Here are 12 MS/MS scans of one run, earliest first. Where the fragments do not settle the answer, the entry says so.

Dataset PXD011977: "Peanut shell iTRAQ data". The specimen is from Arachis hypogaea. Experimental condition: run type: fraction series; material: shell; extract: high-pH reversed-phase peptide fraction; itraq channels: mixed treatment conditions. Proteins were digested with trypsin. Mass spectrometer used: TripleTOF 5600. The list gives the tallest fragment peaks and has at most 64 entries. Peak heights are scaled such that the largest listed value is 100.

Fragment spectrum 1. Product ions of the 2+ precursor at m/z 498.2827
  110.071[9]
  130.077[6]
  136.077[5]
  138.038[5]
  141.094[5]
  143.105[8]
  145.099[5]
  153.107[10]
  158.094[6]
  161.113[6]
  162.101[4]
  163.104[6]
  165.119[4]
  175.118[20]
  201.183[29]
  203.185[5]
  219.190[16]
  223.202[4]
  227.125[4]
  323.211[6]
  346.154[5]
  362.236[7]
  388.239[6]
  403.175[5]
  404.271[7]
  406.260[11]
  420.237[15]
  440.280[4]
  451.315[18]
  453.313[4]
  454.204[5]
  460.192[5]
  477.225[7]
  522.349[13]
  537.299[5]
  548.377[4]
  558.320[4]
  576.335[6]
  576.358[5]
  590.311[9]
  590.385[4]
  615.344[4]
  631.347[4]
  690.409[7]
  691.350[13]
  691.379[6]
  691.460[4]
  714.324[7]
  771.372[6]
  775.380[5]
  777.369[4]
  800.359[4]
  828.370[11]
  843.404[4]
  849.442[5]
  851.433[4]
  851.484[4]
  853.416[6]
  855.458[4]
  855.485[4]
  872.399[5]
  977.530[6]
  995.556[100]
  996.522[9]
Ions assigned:
mz,ion
158.094,y1-NH3
175.118,y1
346.154,y3-NH3
403.175,y4-NH3
406.260,b1
460.192,y5-NH3
477.225,y5
548.377,a3
576.358,b3
590.311,y6
690.409,b5
995.556,prec
Shortlist: {"[iTRAQ8plex]-TLGGGMR": "70%", "something else": "30%"}

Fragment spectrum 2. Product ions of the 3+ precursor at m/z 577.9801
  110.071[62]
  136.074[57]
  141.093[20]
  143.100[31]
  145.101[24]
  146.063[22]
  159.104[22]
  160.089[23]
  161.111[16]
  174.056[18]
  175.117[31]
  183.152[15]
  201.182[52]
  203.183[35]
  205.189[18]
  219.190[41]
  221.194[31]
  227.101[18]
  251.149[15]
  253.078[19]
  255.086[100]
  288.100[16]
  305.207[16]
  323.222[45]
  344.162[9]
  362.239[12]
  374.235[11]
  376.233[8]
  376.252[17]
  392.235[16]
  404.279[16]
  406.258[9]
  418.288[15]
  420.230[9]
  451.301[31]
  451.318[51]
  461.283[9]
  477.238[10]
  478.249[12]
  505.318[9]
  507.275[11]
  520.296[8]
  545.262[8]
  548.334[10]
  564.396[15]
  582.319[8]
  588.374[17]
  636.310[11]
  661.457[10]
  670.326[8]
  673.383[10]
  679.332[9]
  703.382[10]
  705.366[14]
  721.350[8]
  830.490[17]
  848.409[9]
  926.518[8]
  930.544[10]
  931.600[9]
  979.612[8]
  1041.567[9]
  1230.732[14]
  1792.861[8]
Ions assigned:
mz,ion
146.063,a1
174.056,b1
175.117,y1
288.100,b2
305.207,cleaved tag
520.296,y11+++
673.383,y9++
931.600,y5
1230.732,y8
Shortlist: {"[Acetyl]-MNVDGELPNIK[iTRAQ8plex]R": "65%", "something else": "35%"}

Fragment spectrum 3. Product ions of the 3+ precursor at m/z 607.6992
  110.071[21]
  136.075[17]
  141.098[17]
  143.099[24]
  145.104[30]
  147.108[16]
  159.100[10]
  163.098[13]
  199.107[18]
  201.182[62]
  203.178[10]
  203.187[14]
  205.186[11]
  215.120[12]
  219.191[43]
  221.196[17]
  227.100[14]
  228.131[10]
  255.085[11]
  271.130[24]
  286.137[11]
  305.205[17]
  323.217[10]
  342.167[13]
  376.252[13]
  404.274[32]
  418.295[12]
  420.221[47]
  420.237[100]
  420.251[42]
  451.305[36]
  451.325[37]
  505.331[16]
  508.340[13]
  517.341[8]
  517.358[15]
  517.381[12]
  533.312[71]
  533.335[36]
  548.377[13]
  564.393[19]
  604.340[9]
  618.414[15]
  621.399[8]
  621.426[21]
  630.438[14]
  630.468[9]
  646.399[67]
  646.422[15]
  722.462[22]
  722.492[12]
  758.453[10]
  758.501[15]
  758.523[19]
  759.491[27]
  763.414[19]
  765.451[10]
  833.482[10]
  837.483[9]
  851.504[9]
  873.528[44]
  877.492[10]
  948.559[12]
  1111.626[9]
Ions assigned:
mz,ion
420.237,b1
451.325,y1
505.331,a2
533.312,b2
564.393,y2
618.414,a3
621.426,y3
646.399,b3
722.462,y4
759.491,b4
833.482,y5-H2O
851.504,y5
873.528,b5
948.559,y6
Shortlist: {"[iTRAQ8plex]-DLIINPETGLK[iTRAQ8plex]": "99%"}

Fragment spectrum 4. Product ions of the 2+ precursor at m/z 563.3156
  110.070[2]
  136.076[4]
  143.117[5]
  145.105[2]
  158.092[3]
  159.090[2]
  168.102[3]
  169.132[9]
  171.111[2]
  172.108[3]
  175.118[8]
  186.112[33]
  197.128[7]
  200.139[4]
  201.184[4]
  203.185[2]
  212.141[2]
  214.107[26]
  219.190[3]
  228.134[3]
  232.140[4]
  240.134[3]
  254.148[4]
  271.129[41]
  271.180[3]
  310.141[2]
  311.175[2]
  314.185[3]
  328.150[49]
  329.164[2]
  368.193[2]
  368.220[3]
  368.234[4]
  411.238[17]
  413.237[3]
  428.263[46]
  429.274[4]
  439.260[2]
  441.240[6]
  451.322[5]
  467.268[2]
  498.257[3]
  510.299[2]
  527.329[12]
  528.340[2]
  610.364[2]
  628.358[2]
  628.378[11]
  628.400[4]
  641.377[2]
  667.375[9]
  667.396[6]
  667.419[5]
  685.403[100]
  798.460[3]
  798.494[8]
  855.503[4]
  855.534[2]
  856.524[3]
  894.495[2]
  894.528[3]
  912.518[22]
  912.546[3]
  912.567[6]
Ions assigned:
mz,ion
158.092,y1-NH3
175.118,y1
232.140,y2
667.375,b3
894.495,b5
Shortlist: {"[iTRAQ8plex]-TFNLNGR": "25%", "something else": "75%"}

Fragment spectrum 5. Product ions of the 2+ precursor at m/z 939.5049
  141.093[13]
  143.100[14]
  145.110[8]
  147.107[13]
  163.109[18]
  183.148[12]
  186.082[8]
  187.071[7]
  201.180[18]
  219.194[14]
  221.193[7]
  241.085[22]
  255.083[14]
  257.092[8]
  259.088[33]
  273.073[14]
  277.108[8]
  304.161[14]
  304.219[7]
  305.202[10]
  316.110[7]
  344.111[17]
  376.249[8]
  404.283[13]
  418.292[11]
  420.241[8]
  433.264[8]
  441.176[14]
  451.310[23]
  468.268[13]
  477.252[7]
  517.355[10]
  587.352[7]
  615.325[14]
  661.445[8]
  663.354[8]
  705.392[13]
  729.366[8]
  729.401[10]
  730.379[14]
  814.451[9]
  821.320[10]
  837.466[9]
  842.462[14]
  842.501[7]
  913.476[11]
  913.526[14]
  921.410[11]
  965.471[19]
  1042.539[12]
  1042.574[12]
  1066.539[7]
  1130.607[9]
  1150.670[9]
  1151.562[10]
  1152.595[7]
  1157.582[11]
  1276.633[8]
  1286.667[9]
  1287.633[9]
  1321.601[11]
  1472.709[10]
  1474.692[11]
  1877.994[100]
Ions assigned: nothing assigned
Shortlist: none found

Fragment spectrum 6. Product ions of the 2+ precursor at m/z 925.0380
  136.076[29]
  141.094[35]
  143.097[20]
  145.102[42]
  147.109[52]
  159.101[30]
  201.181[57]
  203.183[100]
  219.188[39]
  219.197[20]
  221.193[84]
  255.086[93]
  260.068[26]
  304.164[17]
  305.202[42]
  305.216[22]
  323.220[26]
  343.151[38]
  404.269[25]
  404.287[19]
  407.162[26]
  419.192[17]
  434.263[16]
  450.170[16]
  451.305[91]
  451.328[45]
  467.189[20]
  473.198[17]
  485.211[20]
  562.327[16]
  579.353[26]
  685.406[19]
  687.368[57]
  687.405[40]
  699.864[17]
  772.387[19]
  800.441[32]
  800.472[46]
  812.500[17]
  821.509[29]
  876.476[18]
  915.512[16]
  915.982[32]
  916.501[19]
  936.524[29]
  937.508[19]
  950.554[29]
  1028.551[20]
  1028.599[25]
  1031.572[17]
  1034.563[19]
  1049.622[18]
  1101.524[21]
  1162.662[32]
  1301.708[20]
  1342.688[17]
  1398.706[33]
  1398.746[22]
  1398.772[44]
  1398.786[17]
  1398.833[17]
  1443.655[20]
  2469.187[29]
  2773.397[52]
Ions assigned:
mz,ion
305.216,cleaved tag
451.328,y1
687.405,b4
800.472,b5
950.554,y6
1049.622,y7
1398.772,b11
Shortlist: {"[iTRAQ8plex]-LGPDLVADAELK[iTRAQ8plex]": "30%", "something else": "70%"}

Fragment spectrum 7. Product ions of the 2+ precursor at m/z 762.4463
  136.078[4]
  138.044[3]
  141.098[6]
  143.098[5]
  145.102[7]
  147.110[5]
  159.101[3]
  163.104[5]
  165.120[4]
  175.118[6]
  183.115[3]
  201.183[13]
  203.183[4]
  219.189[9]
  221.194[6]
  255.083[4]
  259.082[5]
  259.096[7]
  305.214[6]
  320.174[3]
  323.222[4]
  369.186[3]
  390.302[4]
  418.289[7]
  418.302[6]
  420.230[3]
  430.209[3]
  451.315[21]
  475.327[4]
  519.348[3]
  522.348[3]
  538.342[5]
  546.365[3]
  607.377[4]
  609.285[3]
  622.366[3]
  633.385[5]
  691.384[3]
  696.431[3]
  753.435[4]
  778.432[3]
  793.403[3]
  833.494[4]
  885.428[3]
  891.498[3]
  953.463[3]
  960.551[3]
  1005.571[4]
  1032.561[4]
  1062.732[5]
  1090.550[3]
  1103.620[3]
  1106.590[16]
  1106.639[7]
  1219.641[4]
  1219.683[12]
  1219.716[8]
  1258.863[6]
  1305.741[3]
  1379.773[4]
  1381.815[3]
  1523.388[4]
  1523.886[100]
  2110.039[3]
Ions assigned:
mz,ion
175.118,y1
390.302,a1
418.302,b1
519.348,b2
633.385,b3
691.384,y6
753.435,prec-H2O++
833.494,b5
891.498,y8
1106.590,y10
1523.886,prec
Shortlist: {"[iTRAQ8plex]-ITNLSANAFIR": "70%", "something else": "30%"}

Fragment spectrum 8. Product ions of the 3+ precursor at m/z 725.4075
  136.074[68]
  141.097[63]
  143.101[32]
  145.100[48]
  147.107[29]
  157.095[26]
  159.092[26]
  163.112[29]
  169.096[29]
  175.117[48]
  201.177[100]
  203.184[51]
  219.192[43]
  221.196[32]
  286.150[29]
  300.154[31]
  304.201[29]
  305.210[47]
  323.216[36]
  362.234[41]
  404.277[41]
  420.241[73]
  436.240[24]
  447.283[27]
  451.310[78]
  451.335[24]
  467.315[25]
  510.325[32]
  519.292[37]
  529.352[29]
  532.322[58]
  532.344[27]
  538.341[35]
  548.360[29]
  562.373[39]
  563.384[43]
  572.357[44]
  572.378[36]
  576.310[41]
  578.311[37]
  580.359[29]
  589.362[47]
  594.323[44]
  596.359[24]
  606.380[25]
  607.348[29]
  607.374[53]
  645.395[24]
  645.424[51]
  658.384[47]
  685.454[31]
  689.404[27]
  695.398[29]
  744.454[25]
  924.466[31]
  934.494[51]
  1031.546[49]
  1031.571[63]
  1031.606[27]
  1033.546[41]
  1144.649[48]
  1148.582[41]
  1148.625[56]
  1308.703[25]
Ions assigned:
mz,ion
175.117,y1
305.210,cleaved tag
362.234,b1
572.357,b3-NH3
589.362,b3
934.494,y7
1031.546,y8
1144.649,y9
Shortlist: {"[iTRAQ8plex]-GRATAATPLPFFTRAHR": "55%", "something else": "45%"}

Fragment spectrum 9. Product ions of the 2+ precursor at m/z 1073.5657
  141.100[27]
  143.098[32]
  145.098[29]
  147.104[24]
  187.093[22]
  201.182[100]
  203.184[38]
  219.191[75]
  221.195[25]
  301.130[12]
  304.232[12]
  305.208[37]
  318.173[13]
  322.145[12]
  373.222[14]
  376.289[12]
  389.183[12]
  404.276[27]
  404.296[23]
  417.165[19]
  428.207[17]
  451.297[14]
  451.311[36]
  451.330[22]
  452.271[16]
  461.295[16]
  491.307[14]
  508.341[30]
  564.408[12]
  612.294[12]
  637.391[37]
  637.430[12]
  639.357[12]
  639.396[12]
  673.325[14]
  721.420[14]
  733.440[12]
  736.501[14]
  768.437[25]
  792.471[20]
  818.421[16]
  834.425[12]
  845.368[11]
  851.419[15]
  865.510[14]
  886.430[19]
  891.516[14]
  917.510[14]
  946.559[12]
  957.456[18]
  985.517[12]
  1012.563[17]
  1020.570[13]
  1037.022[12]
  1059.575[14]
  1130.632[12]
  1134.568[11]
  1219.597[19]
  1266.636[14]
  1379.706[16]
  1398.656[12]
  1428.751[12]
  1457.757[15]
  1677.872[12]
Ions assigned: nothing assigned
Shortlist: unidentified

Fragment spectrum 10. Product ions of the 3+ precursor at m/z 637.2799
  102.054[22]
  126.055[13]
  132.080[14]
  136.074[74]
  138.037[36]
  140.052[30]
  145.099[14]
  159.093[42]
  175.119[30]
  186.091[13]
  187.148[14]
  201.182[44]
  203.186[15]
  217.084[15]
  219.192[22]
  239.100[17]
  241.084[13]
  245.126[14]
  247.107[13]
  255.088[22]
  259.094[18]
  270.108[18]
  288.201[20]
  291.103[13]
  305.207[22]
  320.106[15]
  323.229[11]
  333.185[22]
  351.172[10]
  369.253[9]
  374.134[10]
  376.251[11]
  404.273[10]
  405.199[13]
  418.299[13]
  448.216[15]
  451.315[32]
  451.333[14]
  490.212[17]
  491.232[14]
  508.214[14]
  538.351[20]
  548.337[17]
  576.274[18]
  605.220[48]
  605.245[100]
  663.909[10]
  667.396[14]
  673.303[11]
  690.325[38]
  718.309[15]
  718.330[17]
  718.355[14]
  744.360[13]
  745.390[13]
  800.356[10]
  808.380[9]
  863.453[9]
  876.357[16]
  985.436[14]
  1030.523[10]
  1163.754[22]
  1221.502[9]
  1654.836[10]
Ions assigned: nothing assigned
Shortlist: no reliable match

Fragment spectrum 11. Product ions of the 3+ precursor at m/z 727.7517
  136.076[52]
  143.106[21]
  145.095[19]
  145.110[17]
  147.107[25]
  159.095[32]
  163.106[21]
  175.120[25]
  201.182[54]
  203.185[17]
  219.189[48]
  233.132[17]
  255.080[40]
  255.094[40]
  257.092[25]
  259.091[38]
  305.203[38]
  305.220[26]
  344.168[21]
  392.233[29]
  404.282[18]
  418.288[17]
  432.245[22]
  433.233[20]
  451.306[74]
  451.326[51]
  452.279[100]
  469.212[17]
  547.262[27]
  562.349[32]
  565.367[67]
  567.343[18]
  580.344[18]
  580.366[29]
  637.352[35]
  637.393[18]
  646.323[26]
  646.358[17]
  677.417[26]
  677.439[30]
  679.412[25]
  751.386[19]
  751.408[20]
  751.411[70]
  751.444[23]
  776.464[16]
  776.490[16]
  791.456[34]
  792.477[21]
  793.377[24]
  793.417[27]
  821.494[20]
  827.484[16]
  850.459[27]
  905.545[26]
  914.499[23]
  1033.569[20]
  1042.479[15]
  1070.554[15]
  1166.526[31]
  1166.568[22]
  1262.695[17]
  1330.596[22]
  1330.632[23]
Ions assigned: nothing assigned
Shortlist: not identified

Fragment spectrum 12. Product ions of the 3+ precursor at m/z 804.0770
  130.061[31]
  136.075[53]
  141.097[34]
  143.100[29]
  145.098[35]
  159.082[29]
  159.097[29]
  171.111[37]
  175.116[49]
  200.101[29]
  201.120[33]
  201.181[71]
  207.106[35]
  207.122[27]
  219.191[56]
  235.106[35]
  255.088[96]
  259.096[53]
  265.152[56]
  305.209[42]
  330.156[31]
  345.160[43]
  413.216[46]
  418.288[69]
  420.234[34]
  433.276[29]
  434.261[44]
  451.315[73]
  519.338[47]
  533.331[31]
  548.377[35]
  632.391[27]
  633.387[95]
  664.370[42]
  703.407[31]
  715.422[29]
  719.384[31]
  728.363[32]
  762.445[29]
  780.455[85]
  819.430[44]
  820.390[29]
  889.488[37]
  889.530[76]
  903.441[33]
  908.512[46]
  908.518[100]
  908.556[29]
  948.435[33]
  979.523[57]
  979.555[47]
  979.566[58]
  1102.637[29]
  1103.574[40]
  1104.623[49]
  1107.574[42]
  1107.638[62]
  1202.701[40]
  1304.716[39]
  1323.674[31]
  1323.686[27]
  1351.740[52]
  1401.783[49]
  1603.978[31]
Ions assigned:
mz,ion
175.116,y1
420.234,b1
632.391,b3
715.422,b4-H2O
948.435,y7
Shortlist: {"[iTRAQ8plex]-DVLTQGTGLSWEPMVMWR": "40%", "something else": "60%"}